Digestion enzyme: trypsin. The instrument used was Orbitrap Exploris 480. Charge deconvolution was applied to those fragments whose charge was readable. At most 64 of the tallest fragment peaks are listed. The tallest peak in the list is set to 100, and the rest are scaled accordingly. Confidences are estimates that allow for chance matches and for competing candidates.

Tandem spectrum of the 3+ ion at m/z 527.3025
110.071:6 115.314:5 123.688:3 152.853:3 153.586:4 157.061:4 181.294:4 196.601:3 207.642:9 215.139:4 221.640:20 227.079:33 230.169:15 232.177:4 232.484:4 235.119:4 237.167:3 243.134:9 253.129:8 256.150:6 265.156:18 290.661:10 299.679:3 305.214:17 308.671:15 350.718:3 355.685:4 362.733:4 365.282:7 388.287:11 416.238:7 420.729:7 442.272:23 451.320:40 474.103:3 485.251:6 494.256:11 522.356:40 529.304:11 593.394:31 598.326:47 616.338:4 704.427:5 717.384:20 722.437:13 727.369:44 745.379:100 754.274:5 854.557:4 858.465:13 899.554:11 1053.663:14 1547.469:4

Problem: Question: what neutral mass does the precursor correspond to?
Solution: With 1.00728 as the proton mass, (m/z − 1.00728) × 3 = 1578.886 Da.

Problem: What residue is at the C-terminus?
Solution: Residue: lysine (K).

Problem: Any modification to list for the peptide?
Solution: Yes, record a TMTpro tag on the N-terminus and a TMTpro tag on K9.

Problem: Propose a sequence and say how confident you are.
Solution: {"(tmtpro)-HSSELEAAK(tmtpro)": 0.99}

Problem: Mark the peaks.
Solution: 110.071 is Imm-H | 215.139 is internal EL-CO | 221.640 is b(1) 2+ | 243.134 is internal EL | 256.150 is b(2)-H2O 2+ | 265.156 is b(2) 2+ | 305.214 is cleaved tag | 308.671 is b(3) 2+ | 420.729 is b(5)-H2O 2+ | 442.272 is b(1) | 451.320 is y(1) | 485.251 is b(6)-H2O 2+ | 494.256 is b(6) 2+ | 522.356 is y(2) | 529.304 is b(2) | 593.394 is y(3) | 598.326 is b(3)-H2O | 616.338 is b(3) | 704.427 is y(4)-H2O | 717.384 is a(4) | 722.437 is y(4) | 727.369 is b(4)-H2O | 745.379 is b(4) | 858.465 is b(5)

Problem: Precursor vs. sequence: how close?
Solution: Calculated m/z: 527.3027; error: -0.4 ppm.

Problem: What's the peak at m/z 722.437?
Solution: m/z 722.437, ion y(4), the last 4 residues (EAAK), charge 1+.